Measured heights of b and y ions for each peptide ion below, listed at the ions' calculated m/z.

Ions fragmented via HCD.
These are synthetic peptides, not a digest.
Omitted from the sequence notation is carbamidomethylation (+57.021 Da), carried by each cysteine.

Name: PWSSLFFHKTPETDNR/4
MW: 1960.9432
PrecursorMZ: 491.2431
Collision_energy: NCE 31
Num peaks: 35
175.119 11 y1
253.122 7 y4(2+)
284.139 39 b2
289.162 100 y2
366.170 31 y6(2+)
366.516 13 y9(3+)
371.171 16 b3
404.189 31 y3
415.539 14 y10(3+)
416.693 4 y7(2+)
443.564 3 b11(3+)
458.203 20 b4
464.562 9 y11(3+)
480.741 17 y8(2+)
486.579 8 b12(3+)
502.256 7 y12(3+)
505.237 75 y4
531.267 9 y13(3+)
549.270 59 y9(2+)
558.603 6 b14(3+)
560.278 35 y14(3+)
565.793 4 b9(2+)
571.287 23 b5
616.317 13 b10(2+)
622.304 12 y15(3+)
622.805 28 y10(2+)
634.279 18 y5
696.339 22 y11(2+)
718.356 14 b6
731.332 52 y6
752.881 11 y12(2+)
796.397 16 y13(2+)
832.380 31 y7
839.913 25 y14(2+)
960.474 17 y8

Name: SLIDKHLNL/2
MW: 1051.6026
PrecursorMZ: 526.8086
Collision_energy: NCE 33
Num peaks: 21
132.102 6 y1
201.123 96 b2
246.145 23 y2
312.695 3 y5(2+)
314.207 6 b3
347.698 6 b6(2+)
359.229 4 y3
370.208 9 y6(2+)
404.240 9 b7(2+)
426.751 40 y7(2+)
429.234 5 b4
461.261 25 b8(2+)
483.293 13 y8(2+)
496.288 36 y4
557.329 3 b5
624.383 35 y5
694.388 17 b6
739.410 90 y6
807.472 29 b7
852.494 100 y7
921.515 3 b8

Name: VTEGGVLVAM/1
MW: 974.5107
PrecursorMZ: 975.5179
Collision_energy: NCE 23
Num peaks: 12
221.095 2 y2
320.164 1 y3
433.248 5 y4
444.209 10 b5
532.316 2 y5
543.277 31 b6
589.338 1 y6
646.359 4 y7
656.361 74 b7
755.430 100 b8
775.402 5 y8
826.467 50 b9

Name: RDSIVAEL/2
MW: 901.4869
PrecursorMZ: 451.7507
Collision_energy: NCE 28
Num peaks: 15
132.102 43 y1
236.629 1 b4(2+)
261.145 6 y2
272.135 1 b2
286.164 5 b5(2+)
321.682 3 b6(2+)
332.182 3 y3
359.167 2 b3
386.203 1 b7(2+)
431.250 1 y4
472.251 30 b4
544.334 4 y5
571.320 77 b5
642.357 100 b6
771.400 90 b7

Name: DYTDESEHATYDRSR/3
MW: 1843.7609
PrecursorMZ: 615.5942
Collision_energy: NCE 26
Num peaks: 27
175.119 1 y1
209.630 1 y3(2+)
262.151 1 y2
279.098 15 b2
348.675 1 y5(2+)
380.145 4 b3
399.199 1 y6(2+)
418.252 1 y3
434.717 1 y7(2+)
495.172 1 b4
503.247 4 y8(2+)
567.768 3 y9(2+)
611.284 15 y10(2+)
624.215 1 b5
675.805 16 y11(2+)
696.342 1 y5
711.247 1 b6
733.319 39 y12(2+)
783.843 100 y13(2+)
797.390 1 y6
835.832 1 b14(2+)
865.374 1 y14(2+)
868.427 1 y7
977.348 1 b8
1048.385 1 b9
1149.433 1 b10
1427.523 1 b12

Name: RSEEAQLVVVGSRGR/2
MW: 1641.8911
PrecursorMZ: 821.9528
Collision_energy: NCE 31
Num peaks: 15
175.119 3 y1
232.140 3 y2
244.140 1 b2
373.183 4 b3
475.274 1 y4
502.226 4 b4
701.321 1 b6
706.386 3 b13(2+)
734.897 8 b14(2+)
743.902 100 y14(2+)
942.584 1 y9
1012.542 1 b9
1141.680 2 y11
1270.723 2 y12
1486.797 1 y14

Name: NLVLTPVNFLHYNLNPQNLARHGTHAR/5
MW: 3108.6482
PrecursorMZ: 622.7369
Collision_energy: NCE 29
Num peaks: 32
175.119 3 y1
228.134 72 b2
327.203 62 b3
440.287 6 b4
453.244 49 y8(2+)
453.245 49 y12(3+)
484.263 1 y4
491.259 2 y13(3+)
509.786 4 y9(2+)
528.954 1 y14(3+)
541.334 4 b5
566.808 23 y10(2+)
621.322 2 y16(3+)
630.837 7 y11(2+)
667.009 9 y17(3+)
678.343 2 y6
679.363 56 y12(2+)
704.703 4 y18(3+)
736.385 14 y13(2+)
753.726 5 y19(3+)
791.741 30 y20(3+)
792.927 8 y14(2+)
824.763 15 y21(3+)
849.948 11 y15(2+)
857.114 100 y22(3+)
857.131 100 b22(3+)
890.797 37 y23(3+)
928.492 4 y24(3+)
931.480 11 y16(2+)
1000.010 9 y17(2+)
1056.552 2 y18(2+)
1187.107 1 y20(2+)

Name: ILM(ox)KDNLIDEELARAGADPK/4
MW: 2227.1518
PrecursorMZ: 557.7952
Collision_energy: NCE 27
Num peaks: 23
147.113 12 y1
227.175 13 b2
244.166 92 y2
374.211 3 b3
422.733 7 b7(2+)
462.240 3 y13(3+)
479.276 4 b8(2+)
536.789 6 b9(2+)
557.631 38 b14(3+)
558.288 100 y6
578.801 7 y11(2+)
601.310 4 b10(2+)
636.315 47 y12(2+)
662.338 9 b18(3+)
665.832 4 b11(2+)
668.002 12 y18(3+)
692.857 16 y13(2+)
705.697 21 y19(3+)
722.374 6 b12(2+)
731.376 9 b6
757.892 9 b13(2+)
844.460 24 b7
871.461 3 b15(2+)

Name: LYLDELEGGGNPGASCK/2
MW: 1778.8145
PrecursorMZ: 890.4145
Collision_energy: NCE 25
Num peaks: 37
147.113 4 y1
277.155 47 b2
307.143 12 y2
390.239 11 b3
394.175 26 y3
465.213 7 y4
505.266 14 b4
517.222 1 y11(2+)
522.234 7 y5
573.764 1 y12(2+)
619.287 89 y6
634.308 28 b5
638.285 1 y13(2+)
695.799 1 y14(2+)
733.330 10 y7
747.392 18 b6
752.341 15 y15(2+)
790.351 16 y8
833.872 4 y16(2+)
847.373 25 y9
876.435 17 b7
904.394 100 y10
933.456 5 b8
990.478 4 b9
1033.437 65 y11
1047.499 4 b10
1146.521 31 y12
1161.542 15 b11
1258.595 1 b12
1275.563 12 y13
1315.616 1 b13
1386.654 4 b14
1390.590 23 y14
1473.686 1 b15
1503.674 11 y15
1633.716 1 b16
1666.738 1 y16

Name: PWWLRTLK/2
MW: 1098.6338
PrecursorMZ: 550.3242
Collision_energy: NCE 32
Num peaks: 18
147.113 10 y1
260.197 2 y2
284.139 45 b2
361.245 2 y3
370.206 1 b5(2+)
408.758 2 y6(2+)
420.729 4 b6(2+)
470.219 5 b3
477.271 3 b7(2+)
501.798 16 y7(2+)
517.346 7 y4
583.303 1 b4
630.430 22 y5
739.404 2 b5
816.509 100 y6
840.452 4 b6
953.536 7 b7
1002.588 39 y7

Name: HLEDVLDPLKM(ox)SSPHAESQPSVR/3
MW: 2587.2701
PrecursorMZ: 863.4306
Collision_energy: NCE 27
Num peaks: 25
251.150 54 b2
458.272 12 y4
495.220 9 b4
554.281 19 y10(2+)
594.288 15 b5
673.363 11 y6
707.372 13 b6
714.830 8 y13(2+)
741.369 13 b13(2+)
778.878 9 y14(2+)
802.405 15 y7
822.399 58 b7
858.425 19 b15(2+)
873.442 12 y8
883.946 100 y16(2+)
941.460 26 y17(2+)
998.002 17 y18(2+)
1032.536 11 b9
1047.536 12 y19(2+)
1066.010 12 b19(2+)
1105.050 16 y20(2+)
1107.554 14 y10
1169.571 80 y21(2+)
1226.113 9 y22(2+)
1481.730 9 b13

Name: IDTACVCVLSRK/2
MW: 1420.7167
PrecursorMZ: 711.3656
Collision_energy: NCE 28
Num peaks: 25
147.113 5 y1
229.118 17 b2
303.214 5 y2
330.166 14 b3
390.246 16 y3
401.203 6 b4
503.330 19 y4
511.268 14 y8(2+)
546.786 18 y9(2+)
561.234 6 b5
597.310 100 y10(2+)
602.398 10 y5
638.313 3 b11(2+)
654.824 35 y11(2+)
660.302 6 b6
762.429 53 y6
820.333 2 b7
861.497 30 y7
919.401 4 b8
1021.528 44 y8
1032.485 2 b9
1092.565 16 y9
1193.613 14 y10
1275.618 3 b11
1308.640 6 y11